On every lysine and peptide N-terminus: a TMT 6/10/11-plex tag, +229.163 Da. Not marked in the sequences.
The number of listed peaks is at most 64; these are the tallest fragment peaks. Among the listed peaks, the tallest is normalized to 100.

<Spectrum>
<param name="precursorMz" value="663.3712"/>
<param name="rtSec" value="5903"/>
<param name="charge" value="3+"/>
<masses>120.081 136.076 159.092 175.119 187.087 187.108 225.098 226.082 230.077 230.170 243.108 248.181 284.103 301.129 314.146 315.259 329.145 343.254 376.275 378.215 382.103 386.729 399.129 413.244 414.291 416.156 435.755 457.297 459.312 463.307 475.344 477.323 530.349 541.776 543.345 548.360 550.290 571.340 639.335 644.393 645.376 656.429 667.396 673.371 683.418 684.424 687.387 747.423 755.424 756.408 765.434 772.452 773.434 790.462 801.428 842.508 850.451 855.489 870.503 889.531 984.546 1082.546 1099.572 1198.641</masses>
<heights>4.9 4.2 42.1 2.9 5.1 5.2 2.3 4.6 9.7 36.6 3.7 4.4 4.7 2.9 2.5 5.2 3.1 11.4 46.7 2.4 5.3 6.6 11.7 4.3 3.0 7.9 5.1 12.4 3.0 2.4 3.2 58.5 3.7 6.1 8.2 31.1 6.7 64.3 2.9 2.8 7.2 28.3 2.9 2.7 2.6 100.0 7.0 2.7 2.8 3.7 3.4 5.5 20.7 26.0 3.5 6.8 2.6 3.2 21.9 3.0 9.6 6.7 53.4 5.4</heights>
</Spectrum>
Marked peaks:
- y(1), 376.275
- y(2), 477.323
- y(3), 548.360
- y(5), 790.462
- y(6), 889.531
- b(1), 343.254
- b(2), 457.297
- b(3), 571.340
- b(4), 684.424
- b(5), 870.503
- b(6), 984.546
- b(7), 1099.572
- b(8), 1198.641
- y(2)-H2O, 459.312
- y(3)-H2O, 530.349
- y(4)-H2O, 644.393
- y(4)-NH3, 645.376
- y(5)-H2O, 772.452
- y(5)-NH3, 773.434
- y(5)-H2O^2, 386.729
- b(4)-NH3, 667.396
- b(7)-NH3, 1082.546
- a(1), 315.259
- a(3), 543.345
- a(4), 656.429
- a(5), 842.508
- internal-ND, 230.077
- internal-QN, 243.108
- internal-WN, 301.129
- internal-QNA, 314.146
- internal-NDV, 329.145
- internal-WND, 416.156
- immonium W, 159.092
- cleaved tag, 230.170
Match: LNNLWNDVQNATK - almost certain, 99%
PTMs: only the fixed ones
Chemical formula: C82[13C]8H144N22[15N]2O26
Calculated monoisotopic mass: 1987.0893 Da
Precursor error: +1.3 ppm
Matched intensity: 84%
Cleavages seen: 11 of 12
Source protein: Short stop, isoform H (shot, A1Z9J3)
Residues: 7286-7298
Precursor neutral mass: 1987.092 Da
Order not fixed by the main ion series: Q9-N10

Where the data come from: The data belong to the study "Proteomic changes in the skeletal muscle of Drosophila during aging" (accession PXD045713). The sample under study is from Drosophila melanogaster. Conditions of this sample: run type: fraction series; strain: w1118; material: thorax (skeletal muscle), male; mixed conditions: age 1 week and 8 weeks; fraction: 6. Digestion was done with trypsin. The mass spectrometer used was Orbitrap Fusion, with HCD as the fragmentation method.